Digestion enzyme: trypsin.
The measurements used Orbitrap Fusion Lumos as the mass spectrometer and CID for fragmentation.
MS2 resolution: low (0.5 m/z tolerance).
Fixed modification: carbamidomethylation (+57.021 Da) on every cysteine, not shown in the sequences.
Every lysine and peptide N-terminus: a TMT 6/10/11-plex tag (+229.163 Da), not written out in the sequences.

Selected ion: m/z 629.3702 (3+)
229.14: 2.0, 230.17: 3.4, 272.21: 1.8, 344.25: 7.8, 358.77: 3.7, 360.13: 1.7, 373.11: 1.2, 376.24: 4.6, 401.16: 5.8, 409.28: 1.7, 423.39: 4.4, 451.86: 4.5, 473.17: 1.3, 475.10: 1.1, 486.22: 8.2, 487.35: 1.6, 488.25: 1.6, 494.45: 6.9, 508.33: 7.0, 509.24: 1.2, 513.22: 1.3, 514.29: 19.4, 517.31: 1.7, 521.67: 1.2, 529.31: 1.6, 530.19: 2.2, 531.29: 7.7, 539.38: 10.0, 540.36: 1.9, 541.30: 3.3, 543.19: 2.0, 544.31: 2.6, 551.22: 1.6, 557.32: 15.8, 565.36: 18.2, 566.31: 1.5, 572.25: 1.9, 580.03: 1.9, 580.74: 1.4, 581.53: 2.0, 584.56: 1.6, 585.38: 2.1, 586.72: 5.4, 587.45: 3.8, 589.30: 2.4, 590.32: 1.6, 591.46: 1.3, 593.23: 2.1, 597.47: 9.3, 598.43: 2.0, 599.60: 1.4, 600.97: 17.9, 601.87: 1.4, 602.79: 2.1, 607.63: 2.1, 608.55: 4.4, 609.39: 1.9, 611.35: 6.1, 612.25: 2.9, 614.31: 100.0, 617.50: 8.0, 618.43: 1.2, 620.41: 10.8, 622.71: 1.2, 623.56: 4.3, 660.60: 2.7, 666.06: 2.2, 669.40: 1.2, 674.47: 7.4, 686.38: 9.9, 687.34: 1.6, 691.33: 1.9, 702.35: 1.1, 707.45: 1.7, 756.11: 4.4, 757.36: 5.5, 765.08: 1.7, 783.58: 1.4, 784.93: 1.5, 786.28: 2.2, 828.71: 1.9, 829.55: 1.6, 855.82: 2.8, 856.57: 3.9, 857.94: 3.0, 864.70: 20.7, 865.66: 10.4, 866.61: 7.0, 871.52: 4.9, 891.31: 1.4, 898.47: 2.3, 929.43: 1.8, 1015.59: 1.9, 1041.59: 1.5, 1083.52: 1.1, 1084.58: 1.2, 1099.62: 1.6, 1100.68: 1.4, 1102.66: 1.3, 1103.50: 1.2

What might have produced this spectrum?
* KEEGLNAFYK - confident, 99%

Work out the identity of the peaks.
376.24 y1
451.86 b4^2
508.33 b5^2
539.38 y2
540.36 y2 M+1
565.36 b6^2
587.45 b1
600.97 b7^2
674.47 b8^2
686.38 y3
687.34 y3 M+1
756.11 b9^2
757.36 y4
871.52 y5

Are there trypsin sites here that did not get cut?
No cut occurred after K1, so the count is 1.

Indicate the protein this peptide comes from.
Solute carrier family 25 member 3 (Slc25a3, Q8VEM8), residues 204 to 213.